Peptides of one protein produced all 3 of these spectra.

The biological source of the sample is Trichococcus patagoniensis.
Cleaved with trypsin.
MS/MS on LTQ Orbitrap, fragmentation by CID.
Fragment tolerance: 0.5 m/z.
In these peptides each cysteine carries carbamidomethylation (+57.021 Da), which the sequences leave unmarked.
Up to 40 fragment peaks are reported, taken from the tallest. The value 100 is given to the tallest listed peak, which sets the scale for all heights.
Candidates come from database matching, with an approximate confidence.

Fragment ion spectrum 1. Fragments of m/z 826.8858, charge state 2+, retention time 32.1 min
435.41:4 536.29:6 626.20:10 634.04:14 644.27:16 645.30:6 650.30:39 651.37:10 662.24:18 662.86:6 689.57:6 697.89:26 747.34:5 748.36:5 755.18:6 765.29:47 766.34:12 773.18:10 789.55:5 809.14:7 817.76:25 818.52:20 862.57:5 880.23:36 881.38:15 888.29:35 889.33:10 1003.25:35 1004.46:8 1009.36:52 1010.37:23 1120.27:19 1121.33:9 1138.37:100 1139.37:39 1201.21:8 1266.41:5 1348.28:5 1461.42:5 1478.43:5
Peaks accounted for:
  536.29 y4
  650.30 y5
  765.29 y6
  880.23 y7
  1009.36 y8
  1138.37 y9
  1266.41 y10
  634.04 y10++
  662.24 y11++
  697.89 y12++
  644.27 b6
  773.18 b7
  888.29 b8
  1003.25 b9
  1478.43 b13
  747.34 y6-H2O
  748.36 y6-NH3
  626.20 b6-H2O
  755.18 b7-H2O
  1461.42 b13-NH3
  817.76 p-H2O++
  645.30 b6 13C
  651.37 y5 13C
  766.34 y6 13C
  881.38 y7 13C
  889.33 b8 13C
  1010.37 y8 13C
  1139.37 y9 13C
Rank 1: (-17.03)-QFAGKEEDDNTFLR
Match confidence: 0.99

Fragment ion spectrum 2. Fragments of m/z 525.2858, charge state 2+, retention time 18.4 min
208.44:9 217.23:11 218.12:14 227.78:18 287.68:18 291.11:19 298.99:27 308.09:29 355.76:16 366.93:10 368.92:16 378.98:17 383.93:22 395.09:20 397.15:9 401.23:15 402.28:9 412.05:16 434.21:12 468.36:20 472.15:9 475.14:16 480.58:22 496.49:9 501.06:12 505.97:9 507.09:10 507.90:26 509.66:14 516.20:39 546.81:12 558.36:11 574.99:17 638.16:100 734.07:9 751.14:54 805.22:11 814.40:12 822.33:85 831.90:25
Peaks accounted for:
  218.12 y2
  475.14 y4
  638.16 y5
  751.14 y6
  822.33 y7
  227.78 b2
  298.99 b3
  412.05 b4
  574.99 b5
  805.22 y7-NH3
  395.09 b4-NH3
  516.20 p-H2O++
Rank 1: INALYKEQA
Match confidence: 0.99

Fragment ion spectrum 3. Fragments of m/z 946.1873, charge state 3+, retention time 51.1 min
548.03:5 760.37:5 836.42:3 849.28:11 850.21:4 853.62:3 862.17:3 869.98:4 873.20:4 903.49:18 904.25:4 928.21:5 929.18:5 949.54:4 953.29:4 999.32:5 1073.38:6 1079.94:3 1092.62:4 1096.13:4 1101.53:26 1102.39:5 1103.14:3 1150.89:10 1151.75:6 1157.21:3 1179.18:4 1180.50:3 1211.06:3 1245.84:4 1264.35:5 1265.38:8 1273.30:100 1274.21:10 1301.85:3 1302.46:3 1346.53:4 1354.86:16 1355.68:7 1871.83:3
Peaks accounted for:
  548.03 y5
  760.37 y7
  873.20 y8
  1101.53 y10
  999.32 y18++
  1150.89 y21++
  1273.30 y23++
  849.28 y23+++
  1354.86 y24++
  903.49 y24+++
  1245.84 b22++
  1092.62 y20-H2O++
  1102.39 y10 13C
Rank 1: KYPFVGFTPEREIGNDLLIVSNLSK
Match confidence: 0.99

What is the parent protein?
ATPase subunit of ABC transporter with duplicated ATPase domains (C8U37_1239, A0A2T5IBQ4).

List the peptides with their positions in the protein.
KYPFVGFTPEREIGNDLLIVSNLSK (303-327), QFAGKEEDDNTFLR (408-421), INALYKEQA (536-544).

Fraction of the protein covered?
9% of the protein: 48 of 544 residues.